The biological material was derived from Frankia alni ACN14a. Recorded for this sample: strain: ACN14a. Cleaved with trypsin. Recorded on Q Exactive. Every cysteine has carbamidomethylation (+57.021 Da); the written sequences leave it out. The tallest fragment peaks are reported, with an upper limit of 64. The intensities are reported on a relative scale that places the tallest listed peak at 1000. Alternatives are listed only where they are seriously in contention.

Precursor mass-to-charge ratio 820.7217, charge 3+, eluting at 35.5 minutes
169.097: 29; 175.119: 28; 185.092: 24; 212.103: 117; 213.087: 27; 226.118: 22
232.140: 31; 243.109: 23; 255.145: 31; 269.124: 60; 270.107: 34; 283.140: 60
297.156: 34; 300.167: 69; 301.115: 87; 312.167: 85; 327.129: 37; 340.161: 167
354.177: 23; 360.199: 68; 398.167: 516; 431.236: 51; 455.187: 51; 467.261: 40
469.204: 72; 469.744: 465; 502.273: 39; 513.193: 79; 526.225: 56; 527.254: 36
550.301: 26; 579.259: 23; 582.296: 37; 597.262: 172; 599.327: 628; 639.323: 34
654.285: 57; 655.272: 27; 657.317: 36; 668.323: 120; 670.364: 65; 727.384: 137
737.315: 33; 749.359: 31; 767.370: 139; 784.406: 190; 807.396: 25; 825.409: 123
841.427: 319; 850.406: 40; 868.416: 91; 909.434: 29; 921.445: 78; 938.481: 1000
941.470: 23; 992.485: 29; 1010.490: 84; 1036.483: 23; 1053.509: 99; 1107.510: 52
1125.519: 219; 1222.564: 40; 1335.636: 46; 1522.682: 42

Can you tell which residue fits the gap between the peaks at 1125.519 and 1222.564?
The residue matching the gap of 97.045 is proline (P), residue mass 97.053.

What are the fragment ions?
169.097 -> internal PA; 175.119 -> y1; 185.092 -> internal DP-CO; 212.103 -> internal PGG; 213.087 -> internal DP; 226.118 -> internal PAG; 232.140 -> y2; 243.109 -> internal GGGA; 269.124 -> internal PGGG; 270.107 -> internal GDP; 283.140 -> internal PGGA; 297.156 -> internal PAGA; 300.167 -> y7++; 301.115 -> b4; 327.129 -> internal GGDP; 340.161 -> internal PGGGA; 354.177 -> internal PAGAG; 360.199 -> y4; 398.167 -> b5; 431.236 -> y5; 467.261 -> internal PAGAGL; 469.204 -> b6; 469.744 -> y12++; 502.273 -> y6; 526.225 -> b7; 527.254 -> y13++; 582.296 -> y7-NH3; 597.262 -> b8; 599.327 -> y7; 654.285 -> b9; 668.323 -> y17++; 670.364 -> y8; 727.384 -> y9; 749.359 -> b10-H2O; 767.370 -> b10; 784.406 -> y10; 841.427 -> y11; 850.406 -> b11-H2O; 868.416 -> b11; 921.445 -> b12-H2O; 938.481 -> y12; 992.485 -> b13-H2O; 1010.490 -> b13; 1036.483 -> y13-NH3; 1053.509 -> y13; 1107.510 -> b14-H2O; 1125.519 -> b14; 1222.564 -> b15; 1335.636 -> y17; 1522.682 -> b19

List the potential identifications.
AGGDPAGAGLTAADPGGADPGGGAPAAGAGR (prob. 99%)

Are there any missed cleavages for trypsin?
Missed sites: 0.

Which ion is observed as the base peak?
At m/z 938.481: y12, corresponding to the last 12 residues (PGGGAPAAGAGR), charge 1+.

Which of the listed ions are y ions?
y1, y2, y4, y5, y6, y7, y8, y9, y10, y11, y12, y13 and y17.